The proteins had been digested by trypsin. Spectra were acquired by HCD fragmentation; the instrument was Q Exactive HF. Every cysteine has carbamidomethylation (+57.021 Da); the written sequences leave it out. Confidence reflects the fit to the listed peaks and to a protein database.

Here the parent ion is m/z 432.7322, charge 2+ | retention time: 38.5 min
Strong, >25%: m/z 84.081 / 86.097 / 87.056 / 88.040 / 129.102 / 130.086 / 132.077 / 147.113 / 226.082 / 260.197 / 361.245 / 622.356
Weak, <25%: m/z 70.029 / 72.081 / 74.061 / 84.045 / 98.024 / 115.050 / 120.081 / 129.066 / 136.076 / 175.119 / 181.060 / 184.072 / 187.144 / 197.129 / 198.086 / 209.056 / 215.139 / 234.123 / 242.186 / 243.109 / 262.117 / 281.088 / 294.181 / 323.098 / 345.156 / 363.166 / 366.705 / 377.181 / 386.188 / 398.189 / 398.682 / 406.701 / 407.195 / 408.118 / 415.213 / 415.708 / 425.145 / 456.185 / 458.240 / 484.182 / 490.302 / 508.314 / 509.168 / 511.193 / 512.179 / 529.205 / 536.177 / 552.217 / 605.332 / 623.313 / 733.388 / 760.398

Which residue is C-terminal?
K, lysine.

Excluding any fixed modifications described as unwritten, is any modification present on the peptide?
No.

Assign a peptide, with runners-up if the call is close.
NQNFTIK (prob. 99%)

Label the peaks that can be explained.
74.061: T immonium, 84.045: Q-17 immonium, 84.081: K-17 immonium, 86.097: L/I immonium, 87.056: a1, 120.081: F immonium, 129.102: y1-18, 130.086: y1-17, 147.113: y1, 187.144: internal TI-28, 197.129: internal TI-18, 215.139: internal TI, 226.082: b2-17, 234.123: internal NF-28, 242.186: y2-18, 243.109: b2, 260.197: y2, 262.117: internal NF, 345.156: internal NFT-18, 361.245: y3, 363.166: internal NFT, 366.705: y6-18^2+, 490.302: y4-18, 508.314: y4, 605.332: y5-17, 622.356: y5, 733.388: y6-17

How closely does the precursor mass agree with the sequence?
The calculated m/z equals 432.7323; accordingly, the error equals -0.3 ppm.

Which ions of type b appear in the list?
b2.